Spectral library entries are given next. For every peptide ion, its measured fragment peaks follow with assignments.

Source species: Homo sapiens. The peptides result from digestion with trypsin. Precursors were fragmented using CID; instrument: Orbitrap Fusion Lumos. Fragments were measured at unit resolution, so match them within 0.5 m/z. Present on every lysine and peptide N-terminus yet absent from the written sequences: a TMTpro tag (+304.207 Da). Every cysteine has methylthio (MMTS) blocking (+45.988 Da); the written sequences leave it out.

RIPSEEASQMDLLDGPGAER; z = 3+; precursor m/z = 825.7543
586.29 <100> y6 | 945.40 <75> b14++ | 774.92 <47> b11++ | 946.01 <38> | 927.46 <18> y9 | 887.98 <18> b13++ |
651.97 <15> b9++ | 1160.79 <14> | 701.32 <13> y7 | 831.45 <12> b12++ | 717.42 <11> b10++ | 1157.89 <9> |
587.25 <9> | 1042.44 <9> y10 | 1173.60 <9> y11 | 814.31 <8> y8 | 1174.59 <7> | 508.88 <7> b6++ |
766.41 <6> | 928.41 <6> y9 M+1 | 819.71 <5> p-H2O+++ | 1158.62 <5> | 946.86 <4> | 936.88 <4> |
815.50 <4> y8 M+1 | 1388.40 <4> | 816.78 <4> | 808.43 <4> | 1172.98 <4> | 637.79 <4> |
588.02 <4> | 1159.78 <3> | 793.78 <3> | 1043.57 <3> y10 M+1 | 810.40 <3> | 801.91 <3> |
807.51 <3> | 973.74 <3> | 642.63 <3> | 568.10 <3> | 1302.60 <3> b9 | 1301.59 <3> y12 |
775.71 <2> | 529.25 <2> y5 | 432.26 <2> y4 | 1087.56 <2> b7 | 1151.26 <2> b19++ | 932.56 <2> |
557.33 <2> | 444.17 <2> | 1017.39 <2> | 1086.77 <2> | 1490.97 <2> | 992.01 <2> |
879.01 <2> | 451.32 <2> | 760.43 <2> | 652.71 <2> | 569.10 <2> | 1010.78 <2> |
530.23 <2> | 380.34 <2> | 553.43 <2> | 797.38 <1> | 547.40 <1> | 937.71 <1> |
1460.78 <1> | 964.79 <1> | 673.96 <1> | 1172.24 <1> | 817.82 <1> | 1149.42 <1> |
1051.05 <1> | 755.19 <1> | 702.35 <1> y7 M+1 | 749.40 <1> | 909.41 <1> | 713.04 <1> |
703.34 <1> | 903.61 <1> | 850.76 <1> | 1246.70 <1> | 1493.83 <1> | 1232.38 <1> |
729.03 <1> | 1735.65 <1> | 999.53 <1> | 1728.75 <1> | 781.62 <1> | 1051.76 <1> |
902.61 <1> | 1156.47 <1> | 809.56 <1> | 575.35 <1> | 925.88 <1> | 1016.64 <1> |
675.07 <1> | 1047.68 <1> | 804.33 <1> | 551.11 <1>
Posterior probability: 0.99

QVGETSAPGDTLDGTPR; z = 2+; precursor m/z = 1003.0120
1576.76 <100> | 430.25 <83> y4 | 759.42 <79> y7 | 1247.62 <69> | 994.62 <67> | 1029.53 <64> |
760.38 <63> | 1028.50 <59> y10 | 977.55 <55> b7 | 1246.66 <52> b10 | 978.54 <49> | 1573.73 <47> |
1575.81 <43> b13 | 1288.62 <40> | 981.39 <40> | 433.32 <39> b1 | 1474.70 <37> | 532.35 <28> b2 |
959.53 <27> b7-H2O | 985.58 <27> | 960.52 <27> | 718.41 <26> b4 | 1845.88 <26> | 1850.86 <22> |
431.22 <22> y4 M+1 | 1287.60 <21> y13 | 1577.71 <20> | 1851.87 <19> | 412.26 <18> y4-H2O | 1187.58 <18> |
1473.64 <18> y15 | 982.12 <17> | 907.40 <17> | 1846.91 <17> | 906.45 <16> b6 | 719.39 <15> b4 M+1 |
819.48 <14> b5 | 1100.52 <14> | 1574.71 <14> | 1248.52 <14> | 1849.90 <13> | 1847.83 <13> |
1099.48 <12> y11 | 1572.70 <11> y16 | 434.27 <11> b1 M+1 | 1475.61 <11> | 1734.81 <10> | 972.43 <10> |
1186.61 <10> y12 | 1529.62 <10> | 589.36 <9> b3 | 979.42 <9> | 750.47 <9> | 820.48 <9> b5 M+1 |
761.34 <8> | 1844.84 <8> | 1417.72 <8> | 1289.60 <8> | 932.55 <8> | 1776.87 <8> |
888.43 <7> b6-H2O | 533.30 <7> b2 M+1 | 386.26 <7> | 1461.67 <7> | 1030.48 <7> | 1852.89 <7> |
961.48 <6> | 829.69 <6> | 963.58 <6> | 949.56 <6> a7 | 413.24 <6> | 874.39 <6> y8 |
931.44 <6> y9 | 504.38 <6> a2 | 405.31 <6> a1 | 1558.71 <6> b13-NH3 | 950.41 <6> | 954.56 <5> |
887.25 <5> | 976.70 <5> | 1832.89 <5> | 545.29 <5> y5 | 986.66 <5> | 970.80 <5> |
973.57 <4> | 1427.16 <4> | 758.39 <4> | 1559.76 <4> b13-NH3 M+1 | 1131.85 <4> | 889.46 <4> |
1848.80 <4> | 1716.80 <4> b15-NH3 | 1528.68 <4> | 432.20 <4> | 991.38 <4> | 835.47 <4> |
1418.80 <4> | 775.42 <4> | 505.29 <4> | 1399.69 <3> y14-NH3
Posterior probability: 0.99

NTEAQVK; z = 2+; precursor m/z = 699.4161
1241.63 <100> | 1243.64 <100> | 690.59 <95> p-H2O++ | 681.39 <70> | 1237.66 <69> | 947.47 <67> b6 |
451.35 <57> y1 | 610.46 <53> | 649.37 <52> b3 | 749.51 <51> y4 | 1242.70 <48> | 1238.68 <41> |
447.29 <34> | 848.42 <34> b5 | 678.31 <30> y3 | 550.38 <29> y2 | 1244.67 <28> | 979.51 <27> y6 |
376.20 <27> | 720.38 <26> b4 | 419.24 <26> b1 | 1239.62 <25> | 996.42 <22> | 1168.63 <17> |
880.49 <17> | 677.17 <16> | 878.63 <15> y5 | 402.26 <15> | 1224.62 <14> | 650.24 <14> b3 M+1 |
507.35 <14> | 1093.59 <14> | 620.12 <13> | 948.47 <13> b6 M+1 | 669.37 <13> | 1236.65 <12> |
631.41 <12> b3-H2O | 879.64 <12> | 305.15 <11> | 778.40 <11> | 318.23 <10> | 682.36 <10> |
320.17 <9> | 452.32 <9> y1 M+1 | 849.44 <8> b5 M+1 | 1166.55 <8> | 663.54 <8> | 820.57 <8> |
388.27 <7> | 621.27 <7> | 670.25 <7> | 667.31 <7> | 1226.66 <7> | 919.34 <7> |
767.33 <7> | 835.69 <7> | 520.25 <7> b2 | 860.81 <7> | 632.75 <6> | 547.45 <6> |
1240.70 <6> | 768.30 <6> | 489.34 <6> | 777.28 <6> | 661.37 <6> y3-NH3 | 873.75 <6> |
536.21 <6> | 655.29 <6> | 980.51 <6> y6 M+1 | 1220.58 <6> | 666.49 <6> | 1271.68 <6> |
551.26 <6> y2 M+1 | 889.62 <5> | 863.22 <5> | 492.42 <5> | 997.42 <5> | 1167.57 <5> |
907.59 <5> | 582.45 <5> | 532.19 <5> | 418.10 <5> | 230.13 <5> | 1219.62 <5> |
434.26 <5> y1-NH3 | 303.21 <5> | 872.23 <5> | 648.36 <5> | 643.03 <5> | 336.05 <5> |
1223.69 <5> | 391.16 <5> a1 | 665.48 <5> | 1266.70 <5> | 491.44 <5> | 386.08 <4> |
504.42 <4> | 403.31 <4> | 855.42 <4> | 679.33 <4> y3 M+1
Posterior probability: 0.99

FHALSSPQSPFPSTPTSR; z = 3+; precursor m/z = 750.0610
700.01 <100> | 989.47 <54> y9 | 651.47 <43> y12++ | 630.37 <40> b9++ | 738.22 <37> y14++ | 621.48 <30> b9-H2O++ |
947.50 <27> b6 | 586.93 <24> b8++ | 745.36 <21> y7 | 460.24 <17> y4 | 1076.50 <15> y10 | 1301.64 <15> y12 |
990.50 <14> y9 M+1 | 740.82 <14> | 929.55 <14> b6-H2O | 701.34 <13> | 387.29 <13> b4++ | 860.53 <12> b5 |
894.97 <12> b14++ | 642.67 <11> | 741.50 <11> | 465.36 <11> b6-H2O++ | 697.49 <10> | 330.77 <10> b3++ |
885.96 <10> b14-H2O++ | 295.27 <9> b2++ | 728.53 <9> | 636.77 <8> | 773.50 <7> b4 | 732.15 <7> |
694.70 <7> | 474.34 <7> | 669.82 <7> | 616.41 <7> | 452.29 <7> b1 | 563.75 <6> |
637.40 <6> | 612.38 <6> | 729.82 <6> | 589.36 <6> b2 | 648.10 <6> | 1302.66 <6> y12 M+1 |
948.49 <6> b6 M+1 | 456.17 <6> | 1172.55 <6> b8 | 733.28 <5> | 1089.60 <5> | 561.33 <5> |
1077.53 <5> y10 M+1 | 587.92 <5> | 911.49 <5> | 710.33 <5> | 790.13 <5> | 531.42 <5> |
545.31 <5> | 876.94 <5> | 844.54 <4> b13++ | 699.30 <4> | 421.72 <4> | 727.47 <4> |
1259.69 <4> b9 | 904.55 <4> | 538.70 <4> y10++ | 430.73 <4> | 495.32 <4> y9++ | 1344.77 <4> |
451.32 <4> | 717.64 <4> | 746.18 <4> y7 M+1 | 744.36 <4> | 631.39 <3> | 373.26 <3> |
577.92 <3> | 1338.84 <3> | 892.42 <3> y8 | 1475.74 <3> y14 | 1388.70 <3> y13 | 930.50 <3> b6-H2O M+1 |
1090.66 <3> | 1241.57 <3> | 313.17 <3> | 735.05 <3> | 887.03 <3> | 1061.65 <3> |
842.48 <3> b5-H2O | 1343.69 <3> | 955.03 <3> | 695.31 <3> | 388.16 <3> | 1044.25 <3> |
954.32 <3> | 861.59 <3> b5 M+1 | 660.41 <3> b3 | 572.46 <3> | 646.31 <3> | 772.46 <2> |
1054.01 <2> | 679.02 <2> b10++ | 718.48 <2> | 703.62 <2>
Posterior probability: 0.99

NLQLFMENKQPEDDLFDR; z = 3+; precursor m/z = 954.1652
1353.41 <100> | 1006.45 <88> y8 | 1351.37 <81> | 928.18 <73> b10++ | 1098.71 <72> b13++ | 1350.41 <68> |
665.35 <57> y5 | 550.27 <53> y4 | 1343.85 <52> b17++ | 864.15 <47> b9++ | 1352.34 <45> | 1156.00 <45> b14++ |
945.32 <35> | 1354.20 <34> | 1156.63 <29> | 932.92 <27> | 936.38 <26> | 1316.27 <25> |
1007.44 <23> y8 M+1 | 1342.73 <22> | 1180.62 <22> b7 | 918.51 <21> | 1344.62 <20> | 939.72 <18> |
922.39 <18> | 1286.44 <18> b16++ | 1100.95 <17> y15++ | 920.61 <16> b5 | 1334.88 <16> b17-H2O++ | 783.78 <16> y10++ |
937.79 <16> | 1341.80 <16> | 923.60 <16> | 1134.45 <15> y9 | 1365.13 <15> | 841.46 <15> |
850.32 <14> | 840.70 <13> | 532.29 <13> b2 | 773.43 <13> b4 | 914.08 <13> | 780.38 <13> y6 |
1099.52 <12> | 666.30 <11> y5 M+1 | 807.34 <11> | 832.50 <11> | 1044.68 <11> y14++ | 1212.74 <11> b15++ or y17-H2O++ |
1147.65 <11> | 660.31 <10> b3 | 1154.05 <10> | 1747.75 <9> | 927.34 <9> | 1041.36 <9> b12++ |
1117.48 <9> y9-NH3 | 919.41 <9> | 1213.69 <8> | 1181.59 <8> b7 M+1 | 1090.17 <8> | 551.26 <8> y4 M+1 |
1164.86 <8> | 909.44 <7> y7 | 1221.38 <7> | 764.49 <7> | 705.66 <7> | 929.19 <7> |
971.51 <7> | 784.62 <7> | 1116.15 <7> | 1278.69 <7> | 1345.48 <7> | 1082.73 <7> |
808.28 <7> | 972.35 <7> | 1392.55 <7> | 1279.65 <7> | 904.48 <6> | 1204.34 <6> |
1694.73 <6> | 1295.61 <6> | 858.40 <6> | 845.93 <6> | 1051.54 <6> b6 | 388.62 <6> |
1148.60 <6> | 647.65 <6> | 1131.58 <6> | 1261.50 <6> | 1332.92 <6> | 965.53 <6> |
877.67 <6> | 419.26 <6> | 1696.82 <5> | 1070.19 <5> | 1118.38 <5> y9-NH3 M+1 | 635.08 <5> |
905.98 <5> | 452.29 <5> | 1750.81 <5> | 1079.00 <5>
Posterior probability: 0.99